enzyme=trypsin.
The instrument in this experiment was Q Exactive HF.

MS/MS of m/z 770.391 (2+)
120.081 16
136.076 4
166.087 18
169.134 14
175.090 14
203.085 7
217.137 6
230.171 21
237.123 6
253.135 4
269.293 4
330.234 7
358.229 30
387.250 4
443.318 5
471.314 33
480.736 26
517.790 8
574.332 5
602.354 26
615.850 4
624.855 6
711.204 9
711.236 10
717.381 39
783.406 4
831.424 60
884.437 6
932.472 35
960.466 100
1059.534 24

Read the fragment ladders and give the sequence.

Converting the precursor at m/z 770.391 (2+) to neutral mass gives 1538.767 Da.

b series, N-terminal end first, starting from the mass of a proton (1.007):
b1 358.229: +357.222 = Q with the terminal +229.16
b2 471.314: +113.085 = L/I
b3 602.354: +131.040 = M
b4 717.381: +115.027 = D
b5 831.424: +114.043 = N
b6 960.466: +129.042 = E
b7 1059.534: +99.068 = V
Step from the last b ion to MH+ less water: 462.23 = a gap of unknown composition

From these steps alone: (tmt)-QLMDNEV[462.23 Da]. Leu and Ile weigh the same, so both are written L.

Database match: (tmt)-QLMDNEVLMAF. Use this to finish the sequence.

462.23 Da is LMAF, whose residues add up to 462.230.
Total: 1538.768 Da calculated, 1538.767 Da from the precursor.

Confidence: 99%
Assignments: 120.081 -> F immonium; 166.087 -> y1; 175.090 -> int MA-CO; 203.085 -> int MA; 230.171 -> intact tag; 237.123 -> y2; 330.234 -> a1; 358.229 -> b1; 443.318 -> a2; 471.314 -> b2; 602.354 -> b3; 717.381 -> b4; 831.424 -> b5; 932.472 -> a6; 960.466 -> b6; 1059.534 -> b7